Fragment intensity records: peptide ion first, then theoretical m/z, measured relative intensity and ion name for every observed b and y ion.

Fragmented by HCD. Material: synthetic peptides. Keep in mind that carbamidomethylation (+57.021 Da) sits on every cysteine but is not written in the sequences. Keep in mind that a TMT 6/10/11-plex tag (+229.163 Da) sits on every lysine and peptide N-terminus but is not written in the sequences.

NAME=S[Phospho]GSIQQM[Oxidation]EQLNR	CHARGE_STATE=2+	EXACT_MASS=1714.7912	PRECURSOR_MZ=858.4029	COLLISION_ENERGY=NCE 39
175.12:100 (y1)
289.16:24 (y2)
397.17:34 (b1)
402.25:23 (y3)
530.30:63 (y4)
541.22:8 (b3)
654.31:16 (b4)
659.35:25 (y5)
782.36:25 (b5)
910.42:8 (b6)

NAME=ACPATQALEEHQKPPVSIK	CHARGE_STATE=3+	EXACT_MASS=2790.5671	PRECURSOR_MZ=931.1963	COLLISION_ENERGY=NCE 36
301.21:13 (b1)
376.28:20 (y1)
435.29:5 (y6(2+))
461.24:22 (b2)
489.36:4 (y2)
576.39:16 (y3)
613.92:9 (y7(2+))
629.33:4 (b4)
675.46:3 (y4)
677.94:9 (y8(2+))
719.35:2 (b11(2+))
730.38:10 (b5)
746.47:13 (y9(2+))
772.51:17 (y5)
783.38:6 (b12(2+))
811.00:8 (y10(2+))
858.43:10 (b6)
869.57:100 (y6)
875.52:3 (y11(2+))
929.47:12 (b7)
932.06:3 (y12(2+))
962.01:41 (b13(2+))
967.58:4 (y13(2+))
1042.56:10 (b8)
1108.60:5 (b16(2+))
1166.18:12 (y17(2+))
1171.60:15 (b9)
1226.82:10 (y7)
1246.19:3 (y18(2+))
1300.64:21 (b10)
1354.88:3 (y8)
1437.70:9 (b11)
1565.76:7 (b12)

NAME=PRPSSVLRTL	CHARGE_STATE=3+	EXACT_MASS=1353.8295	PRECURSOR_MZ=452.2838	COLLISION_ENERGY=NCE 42
132.10:26 (y1)
233.15:25 (y2)
242.17:4 (b2(2+))
290.69:5 (b3(2+))
334.21:9 (b4(2+))
377.72:81 (b5(2+))
388.24:4 (y7(2+))
389.25:48 (y3)
427.26:100 (b6(2+))
436.76:7 (y8(2+))
483.80:70 (b7(2+))
502.33:74 (y4)
601.40:40 (y5)
688.44:66 (y6)
754.44:12 (b5)
775.47:51 (y7)
853.51:19 (b6)
872.52:27 (y8)
966.59:4 (b7)